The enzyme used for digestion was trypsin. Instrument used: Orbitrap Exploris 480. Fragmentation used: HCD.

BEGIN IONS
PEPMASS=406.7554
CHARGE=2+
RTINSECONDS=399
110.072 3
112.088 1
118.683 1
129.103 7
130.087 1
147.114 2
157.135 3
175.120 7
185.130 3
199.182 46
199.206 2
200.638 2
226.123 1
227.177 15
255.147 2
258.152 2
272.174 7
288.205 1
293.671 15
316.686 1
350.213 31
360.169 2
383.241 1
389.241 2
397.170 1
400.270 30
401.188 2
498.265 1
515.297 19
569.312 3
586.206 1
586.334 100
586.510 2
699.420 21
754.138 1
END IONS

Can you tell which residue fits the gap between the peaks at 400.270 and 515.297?
The spacing comes out at 115.027. That corresponds to aspartate (D), residue mass 115.027.

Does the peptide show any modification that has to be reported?
No, none.

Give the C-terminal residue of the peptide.
R (arginine).

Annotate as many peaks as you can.
mz,ion
175.120,y1
272.174,y2
400.270,y3
515.297,y4
258.152,y4 2+
586.334,y5
293.671,y5 2+
699.420,y6
350.213,y6 2+
227.177,b2
255.147,y2-NH3
383.241,y3-NH3
498.265,y4-NH3
569.312,y5-NH3
199.182,a2
157.135,internal-LA-CO
185.130,internal-LA
112.088,imm. R-NH3

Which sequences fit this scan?
LLADKPR [99%]